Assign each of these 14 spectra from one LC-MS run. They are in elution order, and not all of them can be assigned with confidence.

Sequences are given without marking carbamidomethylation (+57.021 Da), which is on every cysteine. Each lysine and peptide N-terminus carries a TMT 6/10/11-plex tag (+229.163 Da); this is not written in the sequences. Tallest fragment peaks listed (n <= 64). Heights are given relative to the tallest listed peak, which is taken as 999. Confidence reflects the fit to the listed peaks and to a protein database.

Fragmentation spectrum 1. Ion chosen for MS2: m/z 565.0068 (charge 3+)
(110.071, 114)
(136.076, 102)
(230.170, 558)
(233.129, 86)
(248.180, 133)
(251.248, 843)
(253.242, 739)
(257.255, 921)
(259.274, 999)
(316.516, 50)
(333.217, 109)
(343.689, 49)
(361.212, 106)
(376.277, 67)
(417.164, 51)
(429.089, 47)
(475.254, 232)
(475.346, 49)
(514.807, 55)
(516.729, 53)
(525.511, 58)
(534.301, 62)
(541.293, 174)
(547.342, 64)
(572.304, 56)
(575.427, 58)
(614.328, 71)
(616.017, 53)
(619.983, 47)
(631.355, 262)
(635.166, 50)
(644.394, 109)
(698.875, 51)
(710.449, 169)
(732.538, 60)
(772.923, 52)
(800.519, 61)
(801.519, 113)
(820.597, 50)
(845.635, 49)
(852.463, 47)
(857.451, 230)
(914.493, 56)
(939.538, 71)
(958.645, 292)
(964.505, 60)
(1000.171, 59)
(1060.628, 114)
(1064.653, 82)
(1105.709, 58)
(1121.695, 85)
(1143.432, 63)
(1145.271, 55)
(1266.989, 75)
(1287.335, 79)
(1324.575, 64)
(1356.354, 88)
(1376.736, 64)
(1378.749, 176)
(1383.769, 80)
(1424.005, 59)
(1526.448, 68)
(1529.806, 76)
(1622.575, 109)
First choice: MNPYPQKK
Confidence in the match: 0.90
Cleavages seen: 5 of 7
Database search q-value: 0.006
Protein match: Hypoxia up-regulated protein 1 (MGAL_10B092176A, A0A8B6D4X4)
Residues whose order the peaks leave open: P5-K7
Marked peaks:
m/z 230.170: intact tag
m/z 958.645: y4+
m/z 475.254: b2+
m/z 333.217: a1+
m/z 361.212: b1+
m/z 136.076: Imm-Y
m/z 376.277: y1+
m/z 572.304: b3+

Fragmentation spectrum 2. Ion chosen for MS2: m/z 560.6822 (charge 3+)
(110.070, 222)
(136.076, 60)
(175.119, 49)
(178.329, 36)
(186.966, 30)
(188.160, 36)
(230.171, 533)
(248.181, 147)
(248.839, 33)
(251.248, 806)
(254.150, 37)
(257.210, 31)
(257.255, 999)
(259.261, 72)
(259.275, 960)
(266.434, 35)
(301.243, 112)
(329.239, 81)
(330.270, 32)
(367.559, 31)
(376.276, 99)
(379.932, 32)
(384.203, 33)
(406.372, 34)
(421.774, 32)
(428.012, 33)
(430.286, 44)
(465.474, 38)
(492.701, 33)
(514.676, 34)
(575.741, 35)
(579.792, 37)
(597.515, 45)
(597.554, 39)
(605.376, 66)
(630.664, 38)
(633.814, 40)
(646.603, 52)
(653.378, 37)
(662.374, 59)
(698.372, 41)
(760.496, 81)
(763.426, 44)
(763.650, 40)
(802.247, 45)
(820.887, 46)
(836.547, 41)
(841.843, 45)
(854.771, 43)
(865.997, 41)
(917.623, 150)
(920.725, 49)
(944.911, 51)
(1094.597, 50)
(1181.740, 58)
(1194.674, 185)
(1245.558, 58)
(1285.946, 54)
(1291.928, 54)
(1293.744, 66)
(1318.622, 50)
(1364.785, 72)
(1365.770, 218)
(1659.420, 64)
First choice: VTMTTPSKK
Confidence in the match: 0.90
Cleavages seen: 5 of 8
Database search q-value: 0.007
Protein match: Calponin-homology (CH) domain-containing protein (MGAL_10B092334B, A0A8B6CEG0)
Residues whose order the peaks leave open: M3-T4, P6-K8
Marked peaks:
m/z 230.171: intact tag
m/z 917.623: y4+
m/z 301.243: a1+
m/z 376.276: y1+
m/z 329.239: b1+
m/z 662.374: b4+
m/z 430.286: b2+
m/z 763.426: b5+

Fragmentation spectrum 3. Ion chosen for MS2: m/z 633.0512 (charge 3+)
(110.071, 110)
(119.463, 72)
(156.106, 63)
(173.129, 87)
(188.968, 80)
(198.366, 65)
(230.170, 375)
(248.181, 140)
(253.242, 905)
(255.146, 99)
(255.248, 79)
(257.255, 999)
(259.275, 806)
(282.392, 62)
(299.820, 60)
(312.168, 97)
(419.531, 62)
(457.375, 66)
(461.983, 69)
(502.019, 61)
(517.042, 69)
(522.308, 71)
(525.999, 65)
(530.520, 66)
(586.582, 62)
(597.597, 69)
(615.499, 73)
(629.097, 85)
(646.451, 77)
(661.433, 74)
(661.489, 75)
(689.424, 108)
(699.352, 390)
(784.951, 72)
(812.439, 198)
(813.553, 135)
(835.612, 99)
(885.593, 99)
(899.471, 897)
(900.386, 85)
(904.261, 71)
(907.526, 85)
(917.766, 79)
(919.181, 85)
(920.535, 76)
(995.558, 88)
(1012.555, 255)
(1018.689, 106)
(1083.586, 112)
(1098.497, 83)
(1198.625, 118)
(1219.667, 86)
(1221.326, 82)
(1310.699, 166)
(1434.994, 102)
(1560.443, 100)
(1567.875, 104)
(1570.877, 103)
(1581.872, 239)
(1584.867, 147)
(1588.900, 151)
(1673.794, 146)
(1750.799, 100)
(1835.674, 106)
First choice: KLNAISLGQGQGPR
Confidence in the match: 0.90
Cleavages seen: 5 of 13
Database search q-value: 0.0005
Residues whose order the peaks leave open: K1-N3, G8-R14
Marked peaks:
m/z 899.471: y9+
m/z 699.352: y7+
m/z 230.170: intact tag
m/z 1012.555: y10+
m/z 812.439: y8+
m/z 1083.586: y11+
m/z 885.593: b4+
m/z 255.146: y2-NH3+
m/z 312.168: y3-NH3+

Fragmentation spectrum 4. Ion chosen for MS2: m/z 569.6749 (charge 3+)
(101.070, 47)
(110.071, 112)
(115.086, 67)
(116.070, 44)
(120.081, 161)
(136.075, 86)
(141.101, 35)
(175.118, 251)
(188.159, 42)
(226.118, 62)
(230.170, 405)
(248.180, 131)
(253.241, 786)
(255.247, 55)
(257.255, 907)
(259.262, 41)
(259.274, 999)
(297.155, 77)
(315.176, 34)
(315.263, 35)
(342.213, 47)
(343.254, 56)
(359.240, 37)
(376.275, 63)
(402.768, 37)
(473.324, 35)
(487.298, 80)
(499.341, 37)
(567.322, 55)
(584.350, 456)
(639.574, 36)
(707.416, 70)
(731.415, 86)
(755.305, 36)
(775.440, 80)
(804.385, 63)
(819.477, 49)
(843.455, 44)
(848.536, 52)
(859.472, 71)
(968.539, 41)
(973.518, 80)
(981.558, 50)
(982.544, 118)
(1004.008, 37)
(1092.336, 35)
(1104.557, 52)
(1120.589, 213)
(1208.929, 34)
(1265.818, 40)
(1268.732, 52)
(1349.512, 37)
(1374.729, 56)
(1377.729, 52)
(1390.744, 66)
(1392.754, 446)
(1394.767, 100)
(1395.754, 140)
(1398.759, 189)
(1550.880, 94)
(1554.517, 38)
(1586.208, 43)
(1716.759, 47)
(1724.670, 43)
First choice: KFNQFPQAIR
Confidence in the match: 0.99
Cleavages seen: 8 of 9
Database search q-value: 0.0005
Protein match: 26S proteasome non-ATPase regulatory subunit 2 (MGAL_10B074769, A0A8B6HPY9)
Residues whose order the peaks leave open: A8-I9
Marked peaks:
m/z 584.350: y5+
m/z 230.170: intact tag
m/z 175.118: y1+
m/z 1120.589: y9+
m/z 120.081: Imm-F
m/z 731.415: y6+
m/z 487.298: y4+
m/z 973.518: y8+
m/z 859.472: y7+
m/z 567.322: y5-NH3+
m/z 848.536: b3+
m/z 101.070: Imm-Q
m/z 342.213: y3-NH3+
m/z 359.240: y3+

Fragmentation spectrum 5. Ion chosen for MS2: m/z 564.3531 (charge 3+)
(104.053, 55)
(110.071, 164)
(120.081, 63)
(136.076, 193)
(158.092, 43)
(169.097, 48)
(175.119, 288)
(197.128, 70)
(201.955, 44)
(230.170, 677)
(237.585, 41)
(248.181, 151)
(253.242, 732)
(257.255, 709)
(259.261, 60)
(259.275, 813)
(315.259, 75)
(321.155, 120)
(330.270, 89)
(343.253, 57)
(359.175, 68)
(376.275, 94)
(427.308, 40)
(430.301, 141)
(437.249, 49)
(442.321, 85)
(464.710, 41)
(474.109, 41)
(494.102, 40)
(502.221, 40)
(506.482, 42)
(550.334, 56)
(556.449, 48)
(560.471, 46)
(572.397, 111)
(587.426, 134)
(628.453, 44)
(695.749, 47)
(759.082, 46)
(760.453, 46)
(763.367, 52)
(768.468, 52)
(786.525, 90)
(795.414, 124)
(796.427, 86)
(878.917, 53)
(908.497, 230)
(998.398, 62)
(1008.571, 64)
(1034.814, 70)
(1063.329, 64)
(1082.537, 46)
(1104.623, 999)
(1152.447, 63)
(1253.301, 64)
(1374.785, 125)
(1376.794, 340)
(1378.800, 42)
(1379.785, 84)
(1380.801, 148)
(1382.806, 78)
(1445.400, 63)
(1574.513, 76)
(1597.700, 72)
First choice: KPVLNMLVYR
Confidence in the match: 0.99
Cleavages seen: 6 of 9
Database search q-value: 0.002
Protein match: PDZ domain-containing protein (MGAL_10B071208, A0A8B6CR17)
Residues whose order the peaks leave open: P2-V3, N5-M6, V8-Y9
Marked peaks:
m/z 1104.623: y9+
m/z 230.170: intact tag
m/z 175.119: y1+
m/z 908.497: y7+
m/z 136.076: Imm-Y
m/z 587.426: b1+
m/z 795.414: y6+
m/z 321.155: y2-NH3+
m/z 359.175: int LNM
m/z 550.334: y4+
m/z 104.053: Imm-M
m/z 437.249: y3+
m/z 158.092: y1-NH3+

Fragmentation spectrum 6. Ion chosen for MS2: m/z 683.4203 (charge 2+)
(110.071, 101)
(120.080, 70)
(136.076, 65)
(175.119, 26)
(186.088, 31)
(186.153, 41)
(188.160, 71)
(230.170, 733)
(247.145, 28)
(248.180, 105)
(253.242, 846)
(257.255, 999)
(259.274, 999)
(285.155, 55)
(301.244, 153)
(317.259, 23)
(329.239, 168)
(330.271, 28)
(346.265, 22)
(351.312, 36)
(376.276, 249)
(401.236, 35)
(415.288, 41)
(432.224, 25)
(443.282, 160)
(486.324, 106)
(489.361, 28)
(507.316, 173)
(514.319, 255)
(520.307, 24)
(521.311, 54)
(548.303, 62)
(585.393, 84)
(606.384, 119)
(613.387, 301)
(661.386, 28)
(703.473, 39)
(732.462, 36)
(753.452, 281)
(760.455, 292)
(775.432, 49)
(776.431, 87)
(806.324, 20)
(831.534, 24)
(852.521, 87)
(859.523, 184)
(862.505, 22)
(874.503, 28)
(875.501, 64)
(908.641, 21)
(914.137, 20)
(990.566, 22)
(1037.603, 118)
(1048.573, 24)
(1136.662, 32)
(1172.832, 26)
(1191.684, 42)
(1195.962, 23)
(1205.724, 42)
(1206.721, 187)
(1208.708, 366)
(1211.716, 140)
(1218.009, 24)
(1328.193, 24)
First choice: VNAVFVMK
Confidence in the match: 0.99
Cleavages seen: 7 of 7
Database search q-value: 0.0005
Protein match: DNA endonuclease RBBP8 (MGAL_10B029839, A0A8B6EYW9)
Residues whose order the peaks leave open: none
Marked peaks:
m/z 230.170: intact tag
m/z 613.387: b4+
m/z 760.455: b5+
m/z 753.452: y4+
m/z 514.319: b3+
m/z 376.276: y1+
m/z 859.523: b6+
m/z 507.316: y2+
m/z 329.239: b1+
m/z 443.282: b2+
m/z 301.244: a1+
m/z 606.384: y3+
m/z 1037.603: y7+
m/z 486.324: a3+
m/z 852.521: y5+
m/z 585.393: a4+
m/z 120.080: Imm-F
m/z 285.155: int NAV
m/z 415.288: a2+
m/z 732.462: a5+
m/z 432.224: int NAVF
m/z 831.534: a6+
m/z 990.566: b7+
Probable co-eluting peptide: GNFINVLK/2 at m/z 681.93, with b2+ 401.236, y2+ 489.361, b3+ 548.303, b4+ 661.386, b5+ 775.432, b6+ 874.503

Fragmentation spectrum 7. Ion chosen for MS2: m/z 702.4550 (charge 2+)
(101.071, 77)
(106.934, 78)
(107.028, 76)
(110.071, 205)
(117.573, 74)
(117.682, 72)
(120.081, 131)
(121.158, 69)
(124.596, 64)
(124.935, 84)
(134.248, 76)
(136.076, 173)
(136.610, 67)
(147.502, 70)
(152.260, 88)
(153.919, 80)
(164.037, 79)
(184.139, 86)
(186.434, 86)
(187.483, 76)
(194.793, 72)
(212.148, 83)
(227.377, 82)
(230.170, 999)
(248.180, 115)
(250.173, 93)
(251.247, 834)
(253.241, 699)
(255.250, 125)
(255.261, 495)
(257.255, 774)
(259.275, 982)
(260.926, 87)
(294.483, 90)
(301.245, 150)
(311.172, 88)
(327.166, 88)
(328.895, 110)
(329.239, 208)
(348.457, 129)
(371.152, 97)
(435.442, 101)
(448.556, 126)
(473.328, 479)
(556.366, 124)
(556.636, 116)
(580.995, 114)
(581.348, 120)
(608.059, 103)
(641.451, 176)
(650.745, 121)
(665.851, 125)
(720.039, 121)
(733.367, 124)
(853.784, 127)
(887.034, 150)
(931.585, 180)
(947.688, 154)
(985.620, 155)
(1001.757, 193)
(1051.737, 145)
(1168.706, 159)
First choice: VINLYVPK
Confidence in the match: 0.85
Cleavages seen: 3 of 7
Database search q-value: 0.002
Protein match: PAB-dependent poly(A)-specific ribonuclease subunit 2 (MGAL_10B064853, A0A8B6DCA1)
Residues whose order the peaks leave open: I2-N3, L4-V6, P7-K8
Marked peaks:
m/z 230.170: intact tag
m/z 473.328: y2+
m/z 329.239: b1+
m/z 931.585: b6+
m/z 136.076: Imm-Y
m/z 301.245: a1+
m/z 556.366: b3+

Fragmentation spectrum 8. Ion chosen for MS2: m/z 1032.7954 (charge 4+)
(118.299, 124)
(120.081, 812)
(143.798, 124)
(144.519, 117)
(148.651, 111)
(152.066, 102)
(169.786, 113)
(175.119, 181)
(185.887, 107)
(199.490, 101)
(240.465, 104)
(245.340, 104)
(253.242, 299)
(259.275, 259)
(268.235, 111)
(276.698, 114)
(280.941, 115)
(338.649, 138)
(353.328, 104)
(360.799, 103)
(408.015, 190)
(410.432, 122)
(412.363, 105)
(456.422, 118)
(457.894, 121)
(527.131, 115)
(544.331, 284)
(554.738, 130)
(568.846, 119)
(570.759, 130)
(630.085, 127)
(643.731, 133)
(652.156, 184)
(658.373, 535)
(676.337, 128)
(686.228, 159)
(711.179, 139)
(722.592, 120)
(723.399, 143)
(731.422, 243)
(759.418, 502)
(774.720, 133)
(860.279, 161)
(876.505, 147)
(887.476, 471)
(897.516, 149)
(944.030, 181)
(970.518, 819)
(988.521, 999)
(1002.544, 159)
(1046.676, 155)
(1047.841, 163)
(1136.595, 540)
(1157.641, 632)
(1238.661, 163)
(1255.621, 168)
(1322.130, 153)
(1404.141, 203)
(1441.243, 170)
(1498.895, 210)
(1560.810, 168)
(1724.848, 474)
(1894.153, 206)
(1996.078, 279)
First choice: LGGSNTQTFLPSISTMQASYKANDTYPAPSPLRR
Confidence in the match: 0.60
Marked peaks:
m/z 988.521: b8+
m/z 970.518: b8-H2O+
m/z 120.081: Imm-F
m/z 1157.641: y10+
m/z 658.373: b5+
m/z 759.418: b6+
m/z 887.476: b7+
m/z 544.331: b4+
m/z 731.422: a6+
m/z 175.119: y1+
m/z 876.505: y8-NH3+

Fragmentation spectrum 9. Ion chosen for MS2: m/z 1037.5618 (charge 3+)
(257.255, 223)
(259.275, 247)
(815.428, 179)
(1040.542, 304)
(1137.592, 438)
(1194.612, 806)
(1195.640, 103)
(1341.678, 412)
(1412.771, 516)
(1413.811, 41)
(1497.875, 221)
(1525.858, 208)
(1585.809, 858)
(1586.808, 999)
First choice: FVKEEFSSIPFFGPPQPGQTGSIR
Confidence in the match: 0.90
Cleavages seen: 7 of 23
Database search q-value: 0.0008
Protein match: GPR158/179 extracellular domain-containing protein (MGAL_10B008143, A0A8B6F1F9)
Residues whose order the peaks leave open: F1-S8, P10-F11, P15-Q16, P17-R24
Marked peaks:
m/z 1586.808: y15+ M+1
m/z 1585.809: y15+
m/z 1194.612: y12+
m/z 1412.771: b8+
m/z 1137.592: y11+
m/z 1341.678: y13+
m/z 1040.542: y10+
m/z 1525.858: b9+
m/z 815.428: y8+

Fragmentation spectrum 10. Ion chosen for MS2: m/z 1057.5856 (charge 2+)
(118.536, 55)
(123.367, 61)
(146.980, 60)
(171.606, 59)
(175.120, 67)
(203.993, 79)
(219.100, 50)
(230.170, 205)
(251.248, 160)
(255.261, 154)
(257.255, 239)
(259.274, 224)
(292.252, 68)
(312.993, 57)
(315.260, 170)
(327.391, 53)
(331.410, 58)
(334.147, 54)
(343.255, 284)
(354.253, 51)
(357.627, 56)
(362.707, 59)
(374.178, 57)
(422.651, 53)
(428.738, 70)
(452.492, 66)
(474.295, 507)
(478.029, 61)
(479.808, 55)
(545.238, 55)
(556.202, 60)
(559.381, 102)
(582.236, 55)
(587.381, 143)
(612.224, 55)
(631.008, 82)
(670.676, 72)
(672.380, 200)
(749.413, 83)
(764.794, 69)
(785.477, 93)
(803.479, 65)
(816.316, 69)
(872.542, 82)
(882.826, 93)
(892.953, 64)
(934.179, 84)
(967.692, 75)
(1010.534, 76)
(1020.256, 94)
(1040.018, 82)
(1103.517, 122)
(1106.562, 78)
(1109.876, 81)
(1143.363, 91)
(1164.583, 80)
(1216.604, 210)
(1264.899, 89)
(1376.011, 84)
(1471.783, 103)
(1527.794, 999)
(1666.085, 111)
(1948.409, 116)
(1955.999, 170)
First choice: LMLPTILGMAGDNVANVR
Confidence in the match: 0.90
Cleavages seen: 8 of 17
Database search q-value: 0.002
Protein match: Serine/threonine-protein phosphatase 2A regulatory subunit A (MGAL_10B028679, A0A8B6HB25)
Residues whose order the peaks leave open: P4-T5, G8-D12, N13-V17
Marked peaks:
m/z 1527.794: y15+
m/z 474.295: b2+
m/z 343.255: b1+
m/z 1216.604: y12+
m/z 230.170: intact tag
m/z 672.380: y6+
m/z 315.260: a1+
m/z 587.381: b3+
m/z 1103.517: y11+
m/z 559.381: a3+
m/z 785.477: b5+
m/z 175.120: y1+

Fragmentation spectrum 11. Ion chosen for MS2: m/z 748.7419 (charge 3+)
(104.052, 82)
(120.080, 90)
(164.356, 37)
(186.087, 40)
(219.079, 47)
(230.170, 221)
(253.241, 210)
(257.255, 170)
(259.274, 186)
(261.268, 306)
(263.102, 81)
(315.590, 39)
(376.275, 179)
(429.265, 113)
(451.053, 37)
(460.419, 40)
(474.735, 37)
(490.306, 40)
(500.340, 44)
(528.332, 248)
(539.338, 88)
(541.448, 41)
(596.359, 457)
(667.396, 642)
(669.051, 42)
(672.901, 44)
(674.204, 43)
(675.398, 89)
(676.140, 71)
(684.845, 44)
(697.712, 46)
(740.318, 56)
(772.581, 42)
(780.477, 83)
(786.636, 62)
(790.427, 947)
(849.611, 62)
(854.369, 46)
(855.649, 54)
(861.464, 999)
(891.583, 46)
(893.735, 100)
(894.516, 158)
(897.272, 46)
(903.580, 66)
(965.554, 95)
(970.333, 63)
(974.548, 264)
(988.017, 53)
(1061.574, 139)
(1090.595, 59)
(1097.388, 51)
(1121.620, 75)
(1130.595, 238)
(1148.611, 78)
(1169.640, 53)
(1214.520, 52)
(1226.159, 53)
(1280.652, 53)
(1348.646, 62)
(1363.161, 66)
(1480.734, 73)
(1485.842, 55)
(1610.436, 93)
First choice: AQVFDALSSMANIAGYK
Confidence in the match: 0.99
Cleavages seen: 15 of 16
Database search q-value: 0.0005
Protein match: NAD(P) transhydrogenase, mitochondrial (MGAL_10B079845, A0A8B6HSX3)
Residues whose order the peaks leave open: A1-Q2
Marked peaks:
m/z 861.464: b6+
m/z 790.427: b5+
m/z 667.396: y4+
m/z 596.359: y3+
m/z 974.548: b7+
m/z 528.332: b3+
m/z 1130.595: b9-H2O+
m/z 230.170: intact tag
m/z 376.275: y1+
m/z 894.516: y6+
m/z 1061.574: b8+
m/z 429.265: b2+
m/z 965.554: y7+
m/z 120.080: Imm-F
m/z 675.398: b4+
m/z 539.338: y2+
m/z 780.477: y5+
m/z 104.052: Imm-M
m/z 263.102: int FD
m/z 1148.611: b9+
m/z 219.079: int SM
m/z 500.340: a3+
m/z 186.087: int AN

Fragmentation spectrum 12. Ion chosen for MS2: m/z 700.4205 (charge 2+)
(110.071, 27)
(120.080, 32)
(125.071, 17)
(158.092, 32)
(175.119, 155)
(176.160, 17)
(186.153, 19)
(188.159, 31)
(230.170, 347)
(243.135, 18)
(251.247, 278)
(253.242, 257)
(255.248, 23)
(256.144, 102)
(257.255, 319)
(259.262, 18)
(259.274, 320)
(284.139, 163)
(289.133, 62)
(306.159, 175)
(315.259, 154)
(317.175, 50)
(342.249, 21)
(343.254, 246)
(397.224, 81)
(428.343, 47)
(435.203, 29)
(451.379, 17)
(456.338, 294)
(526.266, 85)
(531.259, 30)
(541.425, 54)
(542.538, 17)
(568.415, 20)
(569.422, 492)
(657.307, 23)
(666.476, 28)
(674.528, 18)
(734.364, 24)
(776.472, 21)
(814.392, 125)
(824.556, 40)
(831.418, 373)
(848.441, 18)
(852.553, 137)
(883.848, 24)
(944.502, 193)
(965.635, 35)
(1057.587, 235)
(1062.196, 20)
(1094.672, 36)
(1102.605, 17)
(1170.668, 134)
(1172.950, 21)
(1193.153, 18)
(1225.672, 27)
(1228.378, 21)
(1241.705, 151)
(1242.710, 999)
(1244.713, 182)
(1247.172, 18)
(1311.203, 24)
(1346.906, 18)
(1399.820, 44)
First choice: LLLPWLEMR
Confidence in the match: 0.99
Cleavages seen: 8 of 8
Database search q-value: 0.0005
Protein match: Clathrin heavy chain (MGAL_10B026917, A0A8B6GYC9)
Residues whose order the peaks leave open: none
Marked peaks:
m/z 569.422: b3+
m/z 831.418: y6+
m/z 230.170: intact tag
m/z 456.338: b2+
m/z 343.254: b1+
m/z 1057.587: y8+
m/z 944.502: y7+
m/z 306.159: y2+
m/z 284.139: int PW
m/z 175.119: y1+
m/z 315.259: a1+
m/z 852.553: b5+
m/z 814.392: y6-NH3+
m/z 256.144: int PW-CO
m/z 526.266: int PWLE
m/z 397.224: int LPW
m/z 289.133: y2-NH3+
m/z 541.425: a3+
m/z 428.343: a2+
m/z 824.556: a5+
m/z 1094.672: b7+
m/z 965.635: b6+
m/z 158.092: y1-NH3+
m/z 531.259: y4-NH3+
m/z 435.203: y3+
m/z 666.476: b4+
m/z 734.364: y5+
m/z 657.307: int PWLEM
m/z 243.135: int LE

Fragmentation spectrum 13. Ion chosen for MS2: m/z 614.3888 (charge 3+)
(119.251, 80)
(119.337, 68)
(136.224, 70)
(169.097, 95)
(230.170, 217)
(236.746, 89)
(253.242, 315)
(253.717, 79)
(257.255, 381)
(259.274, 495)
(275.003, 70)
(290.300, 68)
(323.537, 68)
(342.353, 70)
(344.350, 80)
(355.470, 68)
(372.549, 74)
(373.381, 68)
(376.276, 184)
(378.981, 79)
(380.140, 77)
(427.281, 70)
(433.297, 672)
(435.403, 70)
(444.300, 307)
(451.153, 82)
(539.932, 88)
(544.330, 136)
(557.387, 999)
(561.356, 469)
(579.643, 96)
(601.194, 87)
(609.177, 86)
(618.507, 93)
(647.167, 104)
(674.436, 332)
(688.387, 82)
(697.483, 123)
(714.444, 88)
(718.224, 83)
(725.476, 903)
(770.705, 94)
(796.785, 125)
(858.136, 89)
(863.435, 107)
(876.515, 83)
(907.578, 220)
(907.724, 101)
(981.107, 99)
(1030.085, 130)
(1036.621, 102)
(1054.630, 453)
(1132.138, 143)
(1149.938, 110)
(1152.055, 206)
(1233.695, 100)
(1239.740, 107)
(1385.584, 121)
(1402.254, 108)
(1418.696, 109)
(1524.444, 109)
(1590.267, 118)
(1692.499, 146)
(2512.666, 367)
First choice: TLLPALSELLQGK
Confidence in the match: 0.99
Cleavages seen: 8 of 12
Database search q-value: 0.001
Residues whose order the peaks leave open: T1-L2, P4-A5, L6-E8
Marked peaks:
m/z 557.387: b3+
m/z 725.476: b5+
m/z 433.297: y2+
m/z 561.356: y3+
m/z 1054.630: b8+
m/z 674.436: y4+
m/z 444.300: b2+
m/z 907.578: b7-H2O+
m/z 230.170: intact tag
m/z 376.276: y1+
m/z 544.330: y3-NH3+
m/z 697.483: a5+
m/z 1036.621: b8-H2O+
m/z 169.097: int PA

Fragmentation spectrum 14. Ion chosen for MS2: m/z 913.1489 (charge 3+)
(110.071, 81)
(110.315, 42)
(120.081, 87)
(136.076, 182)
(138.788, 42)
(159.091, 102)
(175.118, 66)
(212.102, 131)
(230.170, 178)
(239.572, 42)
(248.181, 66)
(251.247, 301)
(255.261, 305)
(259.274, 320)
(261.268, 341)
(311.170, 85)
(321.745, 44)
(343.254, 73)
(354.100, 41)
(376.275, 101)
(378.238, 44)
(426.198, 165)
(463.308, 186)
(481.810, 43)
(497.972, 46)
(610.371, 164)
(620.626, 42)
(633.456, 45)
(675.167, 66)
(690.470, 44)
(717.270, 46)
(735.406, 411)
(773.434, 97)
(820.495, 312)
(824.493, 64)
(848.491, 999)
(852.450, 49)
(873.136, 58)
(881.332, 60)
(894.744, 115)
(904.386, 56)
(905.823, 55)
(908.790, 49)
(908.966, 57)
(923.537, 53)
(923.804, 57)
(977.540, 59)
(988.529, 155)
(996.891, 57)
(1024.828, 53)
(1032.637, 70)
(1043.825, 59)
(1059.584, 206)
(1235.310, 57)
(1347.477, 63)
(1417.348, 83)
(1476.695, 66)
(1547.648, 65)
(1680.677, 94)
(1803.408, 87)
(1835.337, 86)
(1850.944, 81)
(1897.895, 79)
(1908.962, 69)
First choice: IFMGGLPNVDAEYLTNYFSK
Confidence in the match: 0.99
Cleavages seen: 10 of 19
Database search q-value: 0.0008
Protein match: RNA-binding protein Musashi (MGAL_10B043474, A0A8B6D2S3)
Residues whose order the peaks leave open: F2-G5, P7-N8, V9-L14
Marked peaks:
m/z 848.491: b6+
m/z 735.406: b5+
m/z 820.495: a6+
m/z 1059.584: b8+
m/z 463.308: y2+
m/z 136.076: Imm-Y
m/z 230.170: intact tag
m/z 426.198: int PNVD
m/z 610.371: y3+
m/z 988.529: y6+
m/z 376.275: y1+
m/z 773.434: y4+
m/z 120.081: Imm-F
m/z 311.170: int PNV
m/z 1850.944: b15+
m/z 343.254: b1+

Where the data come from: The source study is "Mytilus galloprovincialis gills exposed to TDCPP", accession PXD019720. Species of origin: Mytilus galloprovincialis. Sample details: run type: fraction series; material: gills; mixed conditions: control, solvent control (acetone) and TDCPP 10 µg/L at 7 and 28 days; extract: high pH reversed-phase peptide fraction; fraction: fraction 8. Protease for the digest: trypsin. Measured on LTQ Orbitrap Elite.